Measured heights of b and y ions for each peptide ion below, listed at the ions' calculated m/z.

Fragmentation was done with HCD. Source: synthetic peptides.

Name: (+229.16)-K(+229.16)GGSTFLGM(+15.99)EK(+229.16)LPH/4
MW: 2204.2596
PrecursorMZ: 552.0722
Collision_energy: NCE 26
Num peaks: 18
156.077 12 y1
253.130 61 y2
294.218 2 b1++
362.239 3 y4++
366.214 3 y3
426.761 1 y5++
445.279 3 b5++
500.278 2 y6++
518.813 10 b6++
521.280 3 y12+++
528.789 2 y7++
575.355 9 b7++
603.866 9 b8++
614.025 27 b11+++
651.720 100 b12+++
677.384 2 b9++
684.071 7 b13+++
741.905 1 b10++

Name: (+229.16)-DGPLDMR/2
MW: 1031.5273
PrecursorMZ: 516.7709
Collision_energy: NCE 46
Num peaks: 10
175.119 43 y1
306.159 100 y2
345.197 23 b1
402.219 31 b2
421.186 2 y3
499.271 8 b3
612.355 7 b4
631.323 1 y5
688.345 16 y6
727.382 16 b5

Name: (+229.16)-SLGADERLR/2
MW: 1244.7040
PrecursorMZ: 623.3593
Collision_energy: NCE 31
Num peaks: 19
175.119 25 y1
288.203 9 y2
317.202 12 b1
430.286 8 b2
444.304 14 y3
465.262 2 y8++
479.761 7 b7++
487.308 5 b3
536.303 17 b8++
558.345 5 b4
573.347 67 y4
673.372 100 b5
688.374 3 y5
759.411 2 y6
802.414 15 b6
816.432 10 y7
929.516 5 y8
958.516 6 b7
1071.600 18 b8

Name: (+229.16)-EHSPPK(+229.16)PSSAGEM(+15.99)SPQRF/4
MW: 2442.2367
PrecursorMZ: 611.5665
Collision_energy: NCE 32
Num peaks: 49
166.086 3 y1
248.639 17 b2++
274.153 22 y4++
292.156 33 b3++
317.669 9 y5++
322.187 8 y2
340.682 11 b4++
359.213 7 b1
378.894 23 b6+++
391.187 9 y6++
411.245 2 b7+++
440.255 8 b8+++
450.246 7 y3
455.708 2 y7++
469.266 11 b9+++
484.219 4 y8++
492.945 14 b10+++
496.272 34 b2
511.952 18 b11+++
519.737 2 y9++
547.299 77 y4
554.967 55 b12+++
567.837 100 b6++
583.304 69 b3
588.636 2 y14+++
603.978 36 b13+++
620.987 61 y15+++
632.989 12 b14+++
634.331 53 y5
649.998 4 y16+++
655.296 12 y12++
659.880 5 b8++
703.396 9 b9++
738.914 19 b10++
760.060 1 b17+++
767.425 15 b11++
781.366 17 y6
831.946 23 b12++
833.925 4 y13++
882.451 19 y14++
905.464 4 b13++
910.409 4 y7
930.977 11 y15++
948.980 1 b14++
967.430 9 y8
1038.467 2 y9
1125.499 3 y10
1212.531 2 y11
1309.584 5 y12

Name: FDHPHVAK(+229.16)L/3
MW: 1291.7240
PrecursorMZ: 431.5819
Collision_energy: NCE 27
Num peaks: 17
132.102 20 y1
263.103 16 b2
317.640 29 b5++
367.174 30 b6++
398.766 19 y5++
400.162 30 b3
402.693 12 b7++
447.292 100 y6++
489.360 77 y2
515.822 31 y7++
560.397 97 y3
573.335 55 y8++
581.322 10 b8++
634.273 49 b5
659.465 31 y4
796.524 11 y5
893.577 12 y6

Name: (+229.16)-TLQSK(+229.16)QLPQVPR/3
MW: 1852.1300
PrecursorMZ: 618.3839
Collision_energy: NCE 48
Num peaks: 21
175.119 56 y1
272.172 81 y2
331.218 81 b1
355.221 4 y6++
371.240 17 y3
444.302 47 b2
499.299 8 y4
508.829 63 b5++
572.361 52 b3
572.858 100 b6++
596.352 73 y5
597.880 3 y8++
629.400 28 b7++
641.396 10 y9++
659.393 17 b4
705.425 3 y10++
709.436 16 y6
741.956 5 b9++
837.494 11 y7
1144.709 2 b6
1281.784 2 y9